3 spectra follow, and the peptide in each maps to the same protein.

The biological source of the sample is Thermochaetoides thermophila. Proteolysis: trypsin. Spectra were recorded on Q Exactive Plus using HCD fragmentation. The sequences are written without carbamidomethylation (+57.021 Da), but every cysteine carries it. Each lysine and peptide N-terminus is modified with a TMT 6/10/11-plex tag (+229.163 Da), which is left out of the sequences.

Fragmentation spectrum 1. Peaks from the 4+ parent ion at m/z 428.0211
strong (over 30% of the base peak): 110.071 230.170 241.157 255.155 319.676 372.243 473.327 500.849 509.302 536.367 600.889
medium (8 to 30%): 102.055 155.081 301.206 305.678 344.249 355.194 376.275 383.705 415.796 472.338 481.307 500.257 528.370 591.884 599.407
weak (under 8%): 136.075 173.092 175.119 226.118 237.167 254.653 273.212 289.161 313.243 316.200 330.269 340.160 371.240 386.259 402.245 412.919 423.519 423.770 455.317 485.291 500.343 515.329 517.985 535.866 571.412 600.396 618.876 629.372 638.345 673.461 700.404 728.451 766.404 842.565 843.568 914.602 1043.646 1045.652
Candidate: AAHEAGLKPK
Estimated probability: 99%
Peak labels: 102.055: immonium E | 110.071: immonium H | 230.170: cleaved tag | 237.167: y2²⁺ | 255.155: b3²⁺ | 273.212: a1 | 301.206: b1 | 319.676: b4²⁺ | 344.249: a2 | 355.194: b5²⁺ | 372.243: b2 | 376.275: y1 | 383.705: b6²⁺ | 412.919: b8³⁺ | 415.796: y3²⁺ | 423.519: parent-H2O⁴⁺ | 423.770: parent-NH3⁴⁺ | 455.317: y2-H2O | 472.338: y4²⁺ | 473.327: y2 | 481.307: a3 | 500.849: y5²⁺ | 509.302: b3 | 528.370: internal GLK | 536.367: y6²⁺ | 591.884: y7-H2O²⁺ | 599.407: internal AGLK | 600.889: y7²⁺ | 618.876: b8²⁺ | 638.345: b4 | 766.404: b6

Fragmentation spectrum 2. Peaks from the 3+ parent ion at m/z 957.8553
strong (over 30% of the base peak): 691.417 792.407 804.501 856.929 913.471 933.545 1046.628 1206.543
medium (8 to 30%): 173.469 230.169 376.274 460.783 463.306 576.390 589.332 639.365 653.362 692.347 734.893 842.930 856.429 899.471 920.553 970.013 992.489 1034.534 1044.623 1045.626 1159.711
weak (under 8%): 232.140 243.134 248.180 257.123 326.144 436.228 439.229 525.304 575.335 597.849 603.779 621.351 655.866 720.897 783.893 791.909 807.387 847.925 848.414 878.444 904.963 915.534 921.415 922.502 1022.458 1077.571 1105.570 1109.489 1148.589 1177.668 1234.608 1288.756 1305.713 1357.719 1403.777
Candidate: FKADEGAQYDELIEIDLSK
Estimated probability: 99%
Peak labels: 230.169: cleaved tag | 243.134: internal EL | 257.123: internal GAQ | 376.274: y1 | 460.783: b4²⁺ | 463.306: y2 | 525.304: b5²⁺ | 576.390: y3 | 589.332: b7²⁺ | 653.362: b8²⁺ | 691.417: y4 | 734.893: b9²⁺ | 783.893: b10-NH3²⁺ | 792.407: b10²⁺ | 804.501: y5 | 847.925: b11-H2O²⁺ | 848.414: b11-NH3²⁺ | 856.929: b11²⁺ | 904.963: b12-NH3²⁺ | 913.471: b12²⁺ | 915.534: y6-H2O | 920.553: b4 | 933.545: y6 | 970.013: b13²⁺ | 1034.534: b14²⁺ | 1046.628: y7 | 1148.589: b16²⁺ | 1159.711: y8 | 1177.668: b7 | 1288.756: y9 | 1305.713: b8 | 1403.777: y10

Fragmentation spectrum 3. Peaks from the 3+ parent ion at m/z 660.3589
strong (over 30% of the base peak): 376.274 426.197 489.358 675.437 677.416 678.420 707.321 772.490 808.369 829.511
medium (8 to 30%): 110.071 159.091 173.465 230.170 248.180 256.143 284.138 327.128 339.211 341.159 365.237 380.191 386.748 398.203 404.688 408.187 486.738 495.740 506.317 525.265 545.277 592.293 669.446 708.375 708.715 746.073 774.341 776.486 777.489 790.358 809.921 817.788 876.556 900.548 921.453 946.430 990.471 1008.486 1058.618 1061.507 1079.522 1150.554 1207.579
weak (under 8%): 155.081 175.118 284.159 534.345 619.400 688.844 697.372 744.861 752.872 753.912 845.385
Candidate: CTTDTISAAGPWLK
Estimated probability: 99%
Peak labels: 155.081: internal GP | 159.091: immonium W | 230.170: cleaved tag | 256.143: internal PW-CO | 284.138: internal PW | 341.159: internal GPW | 376.274: y1 | 386.748: y4²⁺ | 489.358: y2 | 592.293: b3 | 675.437: y3 | 707.321: b4 | 772.490: y4 | 790.358: b5-H2O | 808.369: b5 | 829.511: y5 | 900.548: y6 | 921.453: b6 | 990.471: b7-H2O | 1008.486: b7 | 1058.618: y8 | 1061.507: b8-H2O | 1079.522: b8 | 1150.554: b9 | 1207.579: b10

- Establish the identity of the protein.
  Aconitate hydratase, mitochondrial (CTHT_0062780, G0SE79, Chaetomium thermophilum).

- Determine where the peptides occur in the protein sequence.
  FKADEGAQYDELIEIDLSK (348-366), AAHEAGLKPK (424-433), CTTDTISAAGPWLK (616-629).

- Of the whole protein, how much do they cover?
  43 of 812 residues, which is 5%.